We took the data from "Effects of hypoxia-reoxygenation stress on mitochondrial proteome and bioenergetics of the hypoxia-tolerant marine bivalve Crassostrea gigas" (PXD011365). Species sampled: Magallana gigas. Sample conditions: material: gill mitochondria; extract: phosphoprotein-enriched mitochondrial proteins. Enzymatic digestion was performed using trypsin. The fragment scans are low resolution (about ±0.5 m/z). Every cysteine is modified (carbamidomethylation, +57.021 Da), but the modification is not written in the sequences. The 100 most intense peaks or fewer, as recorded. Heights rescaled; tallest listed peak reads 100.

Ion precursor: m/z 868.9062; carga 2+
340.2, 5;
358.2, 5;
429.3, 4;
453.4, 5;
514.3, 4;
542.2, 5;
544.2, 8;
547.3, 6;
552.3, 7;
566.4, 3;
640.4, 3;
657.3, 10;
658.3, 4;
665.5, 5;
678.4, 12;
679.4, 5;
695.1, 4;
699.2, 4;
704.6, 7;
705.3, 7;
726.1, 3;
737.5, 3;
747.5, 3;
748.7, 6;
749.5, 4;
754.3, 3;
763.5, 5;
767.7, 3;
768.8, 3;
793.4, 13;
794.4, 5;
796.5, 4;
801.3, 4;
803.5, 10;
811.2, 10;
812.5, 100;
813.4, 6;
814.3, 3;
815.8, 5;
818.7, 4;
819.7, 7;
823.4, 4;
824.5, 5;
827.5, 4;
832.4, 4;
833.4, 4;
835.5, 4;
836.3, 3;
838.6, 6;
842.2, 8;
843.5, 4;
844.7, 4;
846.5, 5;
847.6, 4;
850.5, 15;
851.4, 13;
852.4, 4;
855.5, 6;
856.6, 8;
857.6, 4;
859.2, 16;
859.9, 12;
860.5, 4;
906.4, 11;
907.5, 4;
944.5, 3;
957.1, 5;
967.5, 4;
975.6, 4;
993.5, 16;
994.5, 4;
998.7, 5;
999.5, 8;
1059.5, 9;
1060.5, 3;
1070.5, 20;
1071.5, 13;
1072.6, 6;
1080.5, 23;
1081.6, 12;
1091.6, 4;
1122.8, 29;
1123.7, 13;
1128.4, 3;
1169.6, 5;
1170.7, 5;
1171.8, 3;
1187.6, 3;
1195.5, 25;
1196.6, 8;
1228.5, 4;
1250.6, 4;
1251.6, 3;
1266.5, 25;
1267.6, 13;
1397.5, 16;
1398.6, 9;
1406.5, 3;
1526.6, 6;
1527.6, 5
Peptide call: IPEMADSSLDMSELAK (confident, 99%)
Modifications: none
Formula: C72H121N17O28S2
Theoretical neutral mass: 1735.8008 Da
Precursor mass error: -1.7 ppm
Matched intensity: 49%
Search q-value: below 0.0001
Order not fixed by the main ion series: S12-E13, L14-K16
Annotation:
- 340.2: b3
- 514.3: a5
- 542.2: b5
- 547.3: y5
- 657.3: b6
- 658.3: b6 M+1
- 678.4: y6
- 679.4: y6 M+1
- 793.4: y7
- 794.4: y7 M+1
- 803.5: y15-H2O++
- 812.5: y15++
- 859.9: p-H2O++
- 906.4: y8
- 907.5: y8 M+1
- 944.5: b9
- 993.5: y9
- 994.5: y9 M+1
- 1059.5: b10
- 1060.5: b10 M+1
- 1080.5: y10
- 1081.6: y10 M+1
- 1195.5: y11
- 1196.6: y11 M+1
- 1266.5: y12
- 1267.6: y12 M+1
- 1397.5: y13
- 1398.6: y13 M+1
- 1406.5: b13
- 1526.6: y14
- 1527.6: y14 M+1